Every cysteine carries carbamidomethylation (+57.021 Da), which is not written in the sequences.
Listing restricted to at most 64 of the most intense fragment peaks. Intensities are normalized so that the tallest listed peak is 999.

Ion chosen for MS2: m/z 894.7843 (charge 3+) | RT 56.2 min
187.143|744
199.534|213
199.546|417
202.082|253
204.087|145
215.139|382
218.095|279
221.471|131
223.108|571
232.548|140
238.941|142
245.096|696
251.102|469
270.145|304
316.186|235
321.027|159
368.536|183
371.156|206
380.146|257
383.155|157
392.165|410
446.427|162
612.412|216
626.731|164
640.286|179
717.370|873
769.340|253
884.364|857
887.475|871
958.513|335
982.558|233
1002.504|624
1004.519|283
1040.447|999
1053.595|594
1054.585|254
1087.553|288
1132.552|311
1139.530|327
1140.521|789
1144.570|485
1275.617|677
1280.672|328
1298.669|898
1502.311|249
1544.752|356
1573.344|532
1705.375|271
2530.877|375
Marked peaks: y5 (640.286); y6 +E (769.340); y7 +N(+0.98) (884.364); y9 +GV (1040.447); y10 +V (1139.530); b6 (612.412); b10 (982.558); b11 +A (1053.595); b13-NH3 (1280.672); internal PSAD (371.156); internal SYE (380.146); internal PM(+15.99)F (392.165)
Peptide: KVIISAPSADAPM(+15.99)FVVGVN(+0.98)ENSYEK (70%) or KVIISAPSADAP(+15.99)MFVVGVN(+0.98)ENSYEK (15%)
The site of the modification is ambiguous.

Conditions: Species of origin: Schistosoma mansoni. Recorded for this sample: material: esophageal fragment; time: adult, 45 days after mouse infection. Digestion was done with trypsin.